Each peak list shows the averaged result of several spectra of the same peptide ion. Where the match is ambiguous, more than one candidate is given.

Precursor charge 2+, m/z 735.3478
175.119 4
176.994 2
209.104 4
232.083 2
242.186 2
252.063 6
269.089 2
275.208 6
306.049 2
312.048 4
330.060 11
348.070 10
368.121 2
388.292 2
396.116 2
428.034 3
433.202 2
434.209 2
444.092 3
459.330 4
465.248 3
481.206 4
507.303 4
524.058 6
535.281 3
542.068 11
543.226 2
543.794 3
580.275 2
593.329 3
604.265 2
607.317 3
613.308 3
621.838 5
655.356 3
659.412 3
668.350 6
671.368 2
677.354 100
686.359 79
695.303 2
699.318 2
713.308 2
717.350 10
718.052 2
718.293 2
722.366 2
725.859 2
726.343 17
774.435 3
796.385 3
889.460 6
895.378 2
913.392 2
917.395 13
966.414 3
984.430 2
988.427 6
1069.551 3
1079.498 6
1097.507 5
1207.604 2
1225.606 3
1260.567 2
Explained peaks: y2 = 275.208, y3 = 388.292, y4 = 459.330, y6 = 659.412, y7 = 774.435, y8 = 889.460, y10-H3PO4++ = 543.794, y11-H3PO4++ = 593.329, y12-H3PO4++ = 621.838, b7-H3PO4 = 713.308, b9-H3PO4 = 913.392, b10-H3PO4 = 984.430, b11-H3PO4 = 1097.507, b12-H3PO4 = 1225.606, b12-H3PO4++ = 613.308, p-H3PO4++ = 686.359, p-H2O++ = 726.343
Likeliest peptide: EGVS[+79.9663]KDDAEALKK [confident, 99%]
Modifications: phosphorylation on S4
Intensity explained: 35%
Backbone bonds with an ion: 6 of 12
Protein's organism: Escherichia coli
Order taken from the database: E1-K5, A8-E9

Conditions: The sample comes from Escherichia coli. Fragmentation by HCD.